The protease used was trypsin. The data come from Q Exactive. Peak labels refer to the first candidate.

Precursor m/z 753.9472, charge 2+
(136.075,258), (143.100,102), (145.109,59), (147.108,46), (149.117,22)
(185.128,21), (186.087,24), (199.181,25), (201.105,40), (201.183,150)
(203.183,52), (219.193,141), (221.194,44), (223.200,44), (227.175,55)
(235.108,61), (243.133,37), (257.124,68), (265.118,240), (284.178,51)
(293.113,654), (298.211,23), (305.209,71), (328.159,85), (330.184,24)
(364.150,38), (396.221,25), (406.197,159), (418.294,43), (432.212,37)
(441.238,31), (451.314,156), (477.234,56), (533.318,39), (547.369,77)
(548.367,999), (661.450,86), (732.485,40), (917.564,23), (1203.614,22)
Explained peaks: 451.31 y1+ +K[+304.2054]; 548.37 y2+ +P; 661.45 y3+ +I; 732.49 y4+ +A; 917.56 y6+ +AN; 293.11 b2+ +YE; 406.20 b3+ +I; 265.12 a2+; 185.13 int LA; 186.09 int AN; 199.18 int IL-CO; 227.18 int IL; 243.13 int EI; 257.12 int AAN; 298.21 int ILA; 328.16 int AANA; 396.22 int NAIP; 136.08 imm. Y; 305.21 cleaved tag
Proposed peptide: YEILAANAIPK[+304.2054]
Posterior probability: 99%
Formula: C63[13C]7H115N16[15N]O19 | Calculated monoisotopic mass: 1505.8760 Da | Precursor error: +2.5 ppm | Explained intensity: 72% | Cleavages seen: 7 of 10